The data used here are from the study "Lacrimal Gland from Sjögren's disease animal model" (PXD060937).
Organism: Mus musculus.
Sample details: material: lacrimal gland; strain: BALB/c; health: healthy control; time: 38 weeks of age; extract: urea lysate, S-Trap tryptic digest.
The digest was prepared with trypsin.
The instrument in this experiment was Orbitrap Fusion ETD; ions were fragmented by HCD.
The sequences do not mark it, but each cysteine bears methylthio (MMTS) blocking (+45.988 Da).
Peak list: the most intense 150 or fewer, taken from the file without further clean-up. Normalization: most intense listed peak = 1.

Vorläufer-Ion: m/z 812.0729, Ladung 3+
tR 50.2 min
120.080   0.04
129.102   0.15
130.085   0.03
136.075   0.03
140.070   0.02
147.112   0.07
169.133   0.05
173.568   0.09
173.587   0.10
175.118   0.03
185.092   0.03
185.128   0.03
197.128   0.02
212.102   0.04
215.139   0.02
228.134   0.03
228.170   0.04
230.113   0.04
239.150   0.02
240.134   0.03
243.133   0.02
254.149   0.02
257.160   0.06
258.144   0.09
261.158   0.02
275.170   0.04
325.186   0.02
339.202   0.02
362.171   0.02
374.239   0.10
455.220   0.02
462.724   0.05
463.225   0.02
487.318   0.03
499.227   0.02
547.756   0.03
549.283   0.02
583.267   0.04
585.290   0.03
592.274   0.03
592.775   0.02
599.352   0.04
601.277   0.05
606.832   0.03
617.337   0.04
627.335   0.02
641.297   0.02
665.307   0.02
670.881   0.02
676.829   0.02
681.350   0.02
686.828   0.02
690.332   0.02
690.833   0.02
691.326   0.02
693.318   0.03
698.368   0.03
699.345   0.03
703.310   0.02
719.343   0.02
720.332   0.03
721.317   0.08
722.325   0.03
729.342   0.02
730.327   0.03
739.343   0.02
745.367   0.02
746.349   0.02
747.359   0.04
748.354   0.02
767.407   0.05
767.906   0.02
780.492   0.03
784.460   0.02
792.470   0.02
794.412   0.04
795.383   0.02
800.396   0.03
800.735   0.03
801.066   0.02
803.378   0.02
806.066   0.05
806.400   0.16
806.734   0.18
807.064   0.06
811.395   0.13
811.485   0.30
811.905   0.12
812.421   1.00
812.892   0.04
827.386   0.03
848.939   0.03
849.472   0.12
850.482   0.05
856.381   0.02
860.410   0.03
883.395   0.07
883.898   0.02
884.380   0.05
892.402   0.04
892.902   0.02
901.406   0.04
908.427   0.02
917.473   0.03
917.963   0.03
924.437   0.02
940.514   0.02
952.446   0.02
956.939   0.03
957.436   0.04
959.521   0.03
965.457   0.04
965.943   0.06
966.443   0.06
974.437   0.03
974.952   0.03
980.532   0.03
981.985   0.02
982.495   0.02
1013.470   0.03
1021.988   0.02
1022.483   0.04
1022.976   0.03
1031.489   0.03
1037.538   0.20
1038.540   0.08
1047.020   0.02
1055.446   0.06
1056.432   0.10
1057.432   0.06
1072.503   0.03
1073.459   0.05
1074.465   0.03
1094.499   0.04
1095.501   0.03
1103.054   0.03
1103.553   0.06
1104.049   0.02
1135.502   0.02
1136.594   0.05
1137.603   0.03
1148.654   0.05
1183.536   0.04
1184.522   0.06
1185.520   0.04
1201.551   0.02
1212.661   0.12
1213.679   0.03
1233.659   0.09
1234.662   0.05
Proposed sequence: QTLEEHYGDKPVGMGGTFIVQK (firm)
Formula: C108H168N28O34S
Precursor error: -1.2 ppm
Matched intensity: 51%
Backbone bonds with an ion: 16 of 21
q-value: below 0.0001
Observed mass: 2433.197 Da
Residues the ladder does not order: Q1-T2, L3-E4, G8-D9, G16-F18
Marked peaks: 147.112 [y1+] | 275.170 [y2+] | 374.239 [y3+] | 487.318 [y4+] | 792.470 [y7+] | 849.472 [y8+] | 980.532 [y9+] | 1037.538 [y10+] | 1136.594 [y11+] | 1233.659 [y12+] | 617.337 [y12++] | 767.407 [y15++] | 848.939 [y16++] | 917.473 [y17++] | 981.985 [y18++] | 1103.054 [y20++] | 230.113 [b2+] | 601.277 [b5+] | 901.406 [b7+] | 1073.459 [b9+] | 1201.551 [b10+] | 699.345 [b12++] | 974.437 [b18++] | 129.102 [y1-H2O+] | 130.085 [y1-NH3+] | 257.160 [y2-H2O+] | 258.144 [y2-NH3+] | 212.102 [b2-H2O+] | 325.186 [b3-H2O+] | 455.220 [b4-NH3+] | 583.267 [b5-H2O+] | 720.332 [b6-H2O+] | 721.317 [b6-NH3+] | 883.395 [b7-H2O+] | 884.380 [b7-NH3+] | 1055.446 [b9-H2O+] | 1056.432 [b9-NH3+] | 1183.536 [b10-H2O+] | 1184.522 [b10-NH3+] | 592.274 [b10-H2O++] | 641.297 [b11-NH3++] | 690.332 [b12-H2O++] | 690.833 [b12-NH3++] | 719.343 [b13-NH3++] | 892.402 [b17-NH3++] | 965.457 [b18-H2O++] | 965.943 [b18-NH3++] | 1021.988 [b19-H2O++] | 1022.483 [b19-NH3++] | 806.066 [precursor-H2O+++] | 806.400 [precursor-NH3+++] | 169.133 [int PV-CO] | 197.128 [int PV] | 215.139 [int TL] | 228.134 [int VQ] | 243.133 [int LE] | 254.149 [int PVG] | 261.158 [int FI] | 120.080 [immonium F] | 136.075 [immonium Y] | 592.775 [b10-H2O++ isotope] | 722.325 [b6-NH3+ isotope] | 767.906 [y15++ isotope] | 806.734 [precursor-NH3+++ isotope] | 807.064 [precursor-NH3+++ 2nd isotope] | 850.482 [y8+ isotope] | 892.902 [b17-NH3++ isotope] | 966.443 [b18-NH3++ isotope] | 982.495 [y18++ isotope] | 1038.540 [y10+ isotope] | 1057.432 [b9-NH3+ isotope] | 1074.465 [b9+ isotope] | 1103.553 [y20++ isotope] | 1104.049 [y20++ 2nd isotope] | 1137.603 [y11+ isotope] | 1185.520 [b10-NH3+ isotope] | 1234.662 [y12+ isotope]